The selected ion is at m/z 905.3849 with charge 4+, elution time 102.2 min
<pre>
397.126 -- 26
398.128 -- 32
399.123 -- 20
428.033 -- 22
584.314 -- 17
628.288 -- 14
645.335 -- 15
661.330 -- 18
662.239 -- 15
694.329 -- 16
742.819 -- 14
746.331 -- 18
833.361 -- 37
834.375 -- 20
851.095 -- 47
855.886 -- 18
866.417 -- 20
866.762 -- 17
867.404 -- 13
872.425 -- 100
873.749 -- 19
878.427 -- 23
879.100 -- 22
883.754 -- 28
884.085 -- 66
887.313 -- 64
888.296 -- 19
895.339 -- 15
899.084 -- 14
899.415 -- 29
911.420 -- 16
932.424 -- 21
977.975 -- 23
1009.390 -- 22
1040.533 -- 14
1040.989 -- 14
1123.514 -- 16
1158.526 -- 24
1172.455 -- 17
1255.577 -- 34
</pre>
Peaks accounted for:
y11^2: 628.29
y6: 746.33
y7: 833.36
b7: 895.34
b9-H3PO4: 911.42
y8: 932.42
b9: 1009.39
y10: 1158.53
b10: 1172.46
y11: 1255.58
Interpretation: TTRT[+79.9663]PEEGGYSYDISEKTTS[+79.9663]PPEVSGYSYEK 0.40; alternatively TT[+79.9663]RTPEEGGYSYDISEKTTS[+79.9663]PPEVSGYSYEK 0.10; alternatively T[+79.9663]TRTPEEGGYSYDISEKTTS[+79.9663]PPEVSGYSYEK 0.05; alternatively TTRT[+79.9663]PEEGGYSYDIS[+79.9663]EKTTSPPEVSGYSYEK 0.05
The fragments leave the site open.
Precursor neutral mass: 3617.510 Da

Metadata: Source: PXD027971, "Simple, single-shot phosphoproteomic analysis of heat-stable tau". Species in the dataset: Macaca mulatta and Rattus norvegicus. The sample: material: dorsolateral prefrontal cortex; time: 25.3 years of age; age group: aged; extract: heat-stable fraction, TiO2 phosphopeptide enrichment. The protease used was trypsin. Spectra from Q Exactive.